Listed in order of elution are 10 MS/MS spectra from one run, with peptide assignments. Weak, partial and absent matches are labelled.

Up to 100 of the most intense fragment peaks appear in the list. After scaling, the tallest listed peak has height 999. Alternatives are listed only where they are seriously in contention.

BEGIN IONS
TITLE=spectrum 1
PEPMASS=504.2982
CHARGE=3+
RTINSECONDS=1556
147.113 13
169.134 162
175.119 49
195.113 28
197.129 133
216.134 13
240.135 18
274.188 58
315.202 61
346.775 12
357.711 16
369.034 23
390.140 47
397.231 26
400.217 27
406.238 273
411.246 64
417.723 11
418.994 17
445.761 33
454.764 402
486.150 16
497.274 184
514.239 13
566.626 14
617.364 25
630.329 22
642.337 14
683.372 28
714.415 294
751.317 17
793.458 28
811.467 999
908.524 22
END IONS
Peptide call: not identified

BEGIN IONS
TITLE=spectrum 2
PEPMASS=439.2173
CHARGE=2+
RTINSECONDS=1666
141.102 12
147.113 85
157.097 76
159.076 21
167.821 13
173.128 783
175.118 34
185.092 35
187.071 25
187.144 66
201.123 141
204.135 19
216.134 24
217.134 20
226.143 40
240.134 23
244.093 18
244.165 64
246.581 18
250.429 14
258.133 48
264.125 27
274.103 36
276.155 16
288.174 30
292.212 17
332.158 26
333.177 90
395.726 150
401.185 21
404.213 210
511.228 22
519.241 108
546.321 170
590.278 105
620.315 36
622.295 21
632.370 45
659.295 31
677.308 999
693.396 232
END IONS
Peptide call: SLSADAGEK
Certainty: very high, 99%
Molecular formula: C35H60N10O16
Monoisotopic mass: 876.4189 Da
Precursor error: +1.3 ppm
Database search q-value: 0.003
Peak labels: 147.113 = y(1) | 159.076 = internal SA | 173.128 = a(2) | 187.071 = internal AD | 201.123 = b(2) | 244.093 = internal DAG | 274.103 = internal SAD | 276.155 = y(2) | 333.177 = y(3) | 404.213 = y(4) | 519.241 = y(5) | 590.278 = y(6) | 659.295 = y(7)-H2O | 677.308 = y(7)

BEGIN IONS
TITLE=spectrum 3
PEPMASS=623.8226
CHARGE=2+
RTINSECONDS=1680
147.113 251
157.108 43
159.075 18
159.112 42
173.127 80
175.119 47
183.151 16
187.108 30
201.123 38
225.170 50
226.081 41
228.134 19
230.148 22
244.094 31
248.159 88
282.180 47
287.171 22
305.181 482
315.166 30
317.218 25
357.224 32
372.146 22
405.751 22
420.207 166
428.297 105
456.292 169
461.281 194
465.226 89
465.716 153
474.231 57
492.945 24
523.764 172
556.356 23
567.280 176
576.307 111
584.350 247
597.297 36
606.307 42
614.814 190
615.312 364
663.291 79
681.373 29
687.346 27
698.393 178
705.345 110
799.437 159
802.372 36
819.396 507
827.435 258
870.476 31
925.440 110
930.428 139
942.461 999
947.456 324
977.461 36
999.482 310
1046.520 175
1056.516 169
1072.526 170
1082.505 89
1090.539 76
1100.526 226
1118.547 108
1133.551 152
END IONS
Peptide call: RISVQNEDGTK
Certainty: very high, 99%
Molecular formula: C50H87N17O20
Monoisotopic mass: 1245.6313 Da
Precursor error: -0.5 ppm
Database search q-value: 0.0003
Peak labels: 147.113 = y(1) | 159.075 = internal GT | 159.112 = internal SV-CO | 173.127 = internal IS-CO | 187.108 = internal SV | 201.123 = internal IS | 226.081 = internal NE-H2O | 228.134 = internal VQ | 230.148 = y(2)-H2O | 244.094 = internal NE | 248.159 = y(2) | 287.171 = y(3)-H2O | 305.181 = y(3) | 315.166 = internal SVQ | 357.224 = b(3) | 420.207 = y(4) | 428.297 = a(4) | 456.292 = b(4) | 556.356 = a(5) | 584.350 = b(5) | 614.814 = parent-H2O++ | 615.312 = parent-NH3++ | 663.291 = y(6) | 681.373 = b(6)-NH3 | 698.393 = b(6) | 799.437 = a(7) | 827.435 = b(7) | 925.440 = b(8)-NH3 | 942.461 = b(8) | 999.482 = b(9) | 1072.526 = y(10)-H2O | 1090.539 = y(10) | 1100.526 = b(10)

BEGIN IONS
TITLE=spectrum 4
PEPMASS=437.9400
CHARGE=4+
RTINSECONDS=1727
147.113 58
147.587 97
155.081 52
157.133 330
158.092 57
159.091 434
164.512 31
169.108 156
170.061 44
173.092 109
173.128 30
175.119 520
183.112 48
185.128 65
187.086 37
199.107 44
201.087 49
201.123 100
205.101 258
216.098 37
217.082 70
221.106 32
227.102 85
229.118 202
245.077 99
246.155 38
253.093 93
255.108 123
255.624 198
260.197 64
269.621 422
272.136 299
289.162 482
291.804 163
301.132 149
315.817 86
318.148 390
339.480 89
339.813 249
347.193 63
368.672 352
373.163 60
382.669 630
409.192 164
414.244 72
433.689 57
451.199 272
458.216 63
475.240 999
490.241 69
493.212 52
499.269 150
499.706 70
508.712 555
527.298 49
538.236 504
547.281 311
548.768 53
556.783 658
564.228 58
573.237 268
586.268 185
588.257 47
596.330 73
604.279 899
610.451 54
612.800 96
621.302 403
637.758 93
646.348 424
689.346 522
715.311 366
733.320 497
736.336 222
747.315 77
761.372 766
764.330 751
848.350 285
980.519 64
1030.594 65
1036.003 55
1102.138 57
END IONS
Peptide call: HRDEPEHDEEWNR
Certainty: very high, 99%
Molecular formula: C72H101N25O27
Monoisotopic mass: 1747.7299 Da
Precursor error: +0.6 ppm
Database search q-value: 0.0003
Peak labels: 147.587 = b(2)++ | 158.092 = y(1)-NH3 | 159.091 = immonium W | 175.119 = y(1) | 199.107 = internal EP-CO | 205.101 = b(3)++ | 217.082 = internal DE-CO | 227.102 = internal EP | 245.077 = internal DE | 253.093 = internal HD | 269.621 = b(4)++ | 272.136 = y(2)-NH3 | 289.162 = y(2) | 301.132 = b(7)+++ | 318.148 = b(5)++ | 339.480 = b(8)+++ | 382.669 = b(6)++ | 409.192 = b(3) | 433.689 = parent-NH3++++ | 451.199 = b(7)++ | 458.216 = y(3)-NH3 | 475.240 = y(3) | 493.212 = y(7)++ | 499.706 = b(8)-H2O++ | 508.712 = b(8)++ | 538.236 = b(4) | 564.228 = b(9)-H2O++ | 573.237 = b(9)++ | 586.268 = y(4)-H2O | 604.279 = y(4) | 637.758 = b(10)++ | 715.311 = y(5)-H2O | 733.320 = y(5) | 736.336 = a(6) | 764.330 = b(6) | 848.350 = y(6)

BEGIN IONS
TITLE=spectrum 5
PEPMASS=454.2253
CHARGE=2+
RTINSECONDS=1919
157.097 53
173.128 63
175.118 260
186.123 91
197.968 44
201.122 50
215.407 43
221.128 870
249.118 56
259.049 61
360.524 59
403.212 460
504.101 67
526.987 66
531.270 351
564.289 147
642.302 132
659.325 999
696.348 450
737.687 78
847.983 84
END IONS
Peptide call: unknown

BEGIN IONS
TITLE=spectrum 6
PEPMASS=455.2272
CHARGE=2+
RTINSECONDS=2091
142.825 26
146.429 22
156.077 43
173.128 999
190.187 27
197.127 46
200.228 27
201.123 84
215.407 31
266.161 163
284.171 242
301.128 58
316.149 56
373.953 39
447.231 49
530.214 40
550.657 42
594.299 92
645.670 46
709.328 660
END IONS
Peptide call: no reliable match

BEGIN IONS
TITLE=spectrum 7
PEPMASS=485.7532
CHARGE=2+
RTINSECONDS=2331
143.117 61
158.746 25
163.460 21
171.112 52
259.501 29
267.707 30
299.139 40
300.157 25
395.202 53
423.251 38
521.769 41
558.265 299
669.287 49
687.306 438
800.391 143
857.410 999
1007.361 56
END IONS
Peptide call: IGLSLEAHM
Certainty: moderate, 65%
Close rivals: anything else - very low, 35%
Peak labels: 143.117 = a(2) | 171.112 = b(2) | 687.306 = y(6) | 800.391 = y(7) | 857.410 = y(8)

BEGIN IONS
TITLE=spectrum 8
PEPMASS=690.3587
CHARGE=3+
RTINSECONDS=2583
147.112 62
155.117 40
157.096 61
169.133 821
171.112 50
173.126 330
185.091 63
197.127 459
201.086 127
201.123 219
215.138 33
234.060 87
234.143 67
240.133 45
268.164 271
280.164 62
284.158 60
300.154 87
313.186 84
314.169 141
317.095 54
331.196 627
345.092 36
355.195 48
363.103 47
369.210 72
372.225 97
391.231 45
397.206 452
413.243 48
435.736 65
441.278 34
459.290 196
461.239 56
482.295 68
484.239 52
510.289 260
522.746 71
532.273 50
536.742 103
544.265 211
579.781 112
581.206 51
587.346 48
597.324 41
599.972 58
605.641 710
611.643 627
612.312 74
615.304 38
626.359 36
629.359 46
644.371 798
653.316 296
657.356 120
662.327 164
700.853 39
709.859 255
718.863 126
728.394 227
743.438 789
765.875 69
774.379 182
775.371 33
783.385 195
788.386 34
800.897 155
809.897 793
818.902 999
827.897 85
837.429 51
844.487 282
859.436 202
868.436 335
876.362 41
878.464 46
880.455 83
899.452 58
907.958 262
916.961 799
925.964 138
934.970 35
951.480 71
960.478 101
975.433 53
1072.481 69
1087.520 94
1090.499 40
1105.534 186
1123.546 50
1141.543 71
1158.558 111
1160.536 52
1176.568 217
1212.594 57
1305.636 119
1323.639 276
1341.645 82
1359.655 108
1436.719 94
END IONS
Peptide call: none found

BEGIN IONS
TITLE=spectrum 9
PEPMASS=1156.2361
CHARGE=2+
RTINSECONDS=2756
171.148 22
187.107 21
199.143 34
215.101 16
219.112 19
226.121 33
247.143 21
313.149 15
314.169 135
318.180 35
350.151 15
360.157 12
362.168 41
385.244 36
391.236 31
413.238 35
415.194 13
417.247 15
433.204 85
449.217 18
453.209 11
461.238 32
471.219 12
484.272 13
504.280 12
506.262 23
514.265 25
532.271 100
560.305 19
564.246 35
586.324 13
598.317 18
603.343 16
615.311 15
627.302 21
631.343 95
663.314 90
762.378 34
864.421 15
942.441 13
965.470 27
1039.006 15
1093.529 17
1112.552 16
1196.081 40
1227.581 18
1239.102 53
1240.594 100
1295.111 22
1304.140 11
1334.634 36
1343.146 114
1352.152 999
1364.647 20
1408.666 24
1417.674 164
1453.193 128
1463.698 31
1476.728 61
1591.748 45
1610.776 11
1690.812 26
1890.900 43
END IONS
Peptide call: none found

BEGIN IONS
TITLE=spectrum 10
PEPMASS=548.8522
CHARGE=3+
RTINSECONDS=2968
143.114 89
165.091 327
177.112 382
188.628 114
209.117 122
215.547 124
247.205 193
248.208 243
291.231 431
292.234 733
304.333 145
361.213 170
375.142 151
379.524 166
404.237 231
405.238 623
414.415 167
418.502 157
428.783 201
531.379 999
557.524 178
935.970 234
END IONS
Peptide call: none found

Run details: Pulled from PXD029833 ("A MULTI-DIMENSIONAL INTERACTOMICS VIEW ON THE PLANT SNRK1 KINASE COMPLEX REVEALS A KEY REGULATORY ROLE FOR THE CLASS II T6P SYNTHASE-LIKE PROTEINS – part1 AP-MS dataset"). The sample was taken from Arabidopsis thaliana. The study maps the protein interaction landscape of the plant SnRK1 kinase complex in Arabidopsis. This part holds affinity purification–mass spectrometry runs of GSrhino-tagged SnRK1 subunits and interactors, expressed in cell cultures or seedlings, with some experiments using DSP cross-linking or digitonin. Proteins were subjected to digestion with trypsin.